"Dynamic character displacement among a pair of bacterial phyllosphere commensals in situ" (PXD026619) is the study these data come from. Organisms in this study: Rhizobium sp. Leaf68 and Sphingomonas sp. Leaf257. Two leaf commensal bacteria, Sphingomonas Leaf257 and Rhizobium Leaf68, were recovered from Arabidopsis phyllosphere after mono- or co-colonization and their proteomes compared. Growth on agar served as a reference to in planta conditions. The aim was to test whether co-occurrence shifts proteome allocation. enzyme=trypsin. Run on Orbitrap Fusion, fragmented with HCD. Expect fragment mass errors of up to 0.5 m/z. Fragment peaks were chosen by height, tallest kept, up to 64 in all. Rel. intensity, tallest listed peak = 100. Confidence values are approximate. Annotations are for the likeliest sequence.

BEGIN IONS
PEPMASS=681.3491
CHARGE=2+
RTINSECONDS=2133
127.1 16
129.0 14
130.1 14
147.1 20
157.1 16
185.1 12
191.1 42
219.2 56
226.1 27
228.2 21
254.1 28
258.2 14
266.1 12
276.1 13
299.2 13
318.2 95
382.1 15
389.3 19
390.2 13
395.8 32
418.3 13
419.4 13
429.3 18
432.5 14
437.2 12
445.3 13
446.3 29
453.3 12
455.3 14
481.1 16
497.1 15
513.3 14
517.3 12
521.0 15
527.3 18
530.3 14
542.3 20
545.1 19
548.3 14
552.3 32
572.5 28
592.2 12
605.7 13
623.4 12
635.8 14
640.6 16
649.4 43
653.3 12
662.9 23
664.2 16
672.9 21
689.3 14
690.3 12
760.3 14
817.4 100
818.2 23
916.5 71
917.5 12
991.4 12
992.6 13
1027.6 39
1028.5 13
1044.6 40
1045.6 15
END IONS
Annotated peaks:
y_1 +K 147.1
y_2 +E 276.1
y_3 +L 389.3
y_4 +Y 552.3
y_5 +H 689.3
y_6 +A 760.3
y_7 +G 817.4
y_8 +V 916.5
y_9 +Q 1044.6
y_10^2+ +V 572.5
b_2 +M[Oxidation]A 219.2
b_3 +V 318.2
b_4 +Q 446.3
y_1-NH3 130.1
y_2-H2O 258.2
y_9-NH3 1027.6
b_4-NH3 429.3
b_5-H2O 527.3
a_2 191.1
a_4 418.3
a_5 517.3
y_7 M+1 818.2
y_8 M+1 917.5
y_9-NH3 M+1 1028.5
y_9 M+1 1045.6
Peptide matches: {"M[Oxidation]AVQVGAHYLEK": "99%"}
Calculated monoisotopic mass: 1360.6809 Da
Error: +2.0 ppm
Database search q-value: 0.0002
Residues whose order the peaks leave open: M1-A2